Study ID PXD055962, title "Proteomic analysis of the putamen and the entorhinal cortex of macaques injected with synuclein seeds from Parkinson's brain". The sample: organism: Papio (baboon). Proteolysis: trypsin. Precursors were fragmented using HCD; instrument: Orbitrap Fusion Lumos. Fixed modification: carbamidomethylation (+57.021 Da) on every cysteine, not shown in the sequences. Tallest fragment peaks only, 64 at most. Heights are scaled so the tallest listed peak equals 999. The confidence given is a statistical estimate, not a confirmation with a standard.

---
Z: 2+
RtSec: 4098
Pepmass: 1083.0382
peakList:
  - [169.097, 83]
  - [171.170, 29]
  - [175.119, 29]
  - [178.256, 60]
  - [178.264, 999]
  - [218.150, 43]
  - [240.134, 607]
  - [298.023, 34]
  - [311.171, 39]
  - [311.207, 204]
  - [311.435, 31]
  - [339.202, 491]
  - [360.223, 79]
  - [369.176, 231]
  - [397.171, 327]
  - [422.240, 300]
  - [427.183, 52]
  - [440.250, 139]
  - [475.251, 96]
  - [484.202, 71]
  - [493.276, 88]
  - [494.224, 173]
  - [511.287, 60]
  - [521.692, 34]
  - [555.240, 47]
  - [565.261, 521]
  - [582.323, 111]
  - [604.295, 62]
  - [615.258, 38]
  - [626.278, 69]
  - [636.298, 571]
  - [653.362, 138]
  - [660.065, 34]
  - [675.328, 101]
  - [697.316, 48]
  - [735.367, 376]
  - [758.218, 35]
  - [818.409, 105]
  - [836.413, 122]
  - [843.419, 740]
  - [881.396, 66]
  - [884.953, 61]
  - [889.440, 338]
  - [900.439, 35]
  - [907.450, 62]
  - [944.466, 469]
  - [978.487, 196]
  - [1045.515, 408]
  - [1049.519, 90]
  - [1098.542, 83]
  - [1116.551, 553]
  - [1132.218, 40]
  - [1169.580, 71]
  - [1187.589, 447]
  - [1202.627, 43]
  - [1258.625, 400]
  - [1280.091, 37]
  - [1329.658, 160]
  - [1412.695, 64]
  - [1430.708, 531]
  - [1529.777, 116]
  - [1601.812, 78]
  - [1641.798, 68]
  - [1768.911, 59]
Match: (pyro)-QADVPAAVTAAAATTPAAEDAAAK (0.99)
Mass error: -1.4 ppm; Explained intensity: 77%; Protein: Neuromodulin (GAP43, A0A8I5N5I7)
Peak annotations: int(PA) = 169.097, y2 = 218.150, int(PAA) = 240.134, int(VPAA) = 339.202, y4 = 360.223, a4 = 369.176, b4 = 397.171, int(PAAVT) = 440.250, y5 = 475.251, int(PAAED) = 484.202, b5 = 494.224, int(PAAVTA) = 511.287, int(PAAEDA) = 555.240, b6 = 565.261, y6 = 604.295, b7 = 636.298, y7 = 675.328, b8 = 735.367, b9-H2O = 818.409, b9 = 836.413, y9 = 843.419, y20²⁺ = 884.953, b10-H2O = 889.440, b10 = 907.450, y10 = 944.466, b11 = 978.487, y11 = 1045.515, b12 = 1049.519, y12-H2O = 1098.542, y12 = 1116.551, y13-H2O = 1169.580, y13 = 1187.589, y14 = 1258.625, y15 = 1329.658, y16-H2O = 1412.695, y16 = 1430.708, y17 = 1529.777, y20 = 1768.911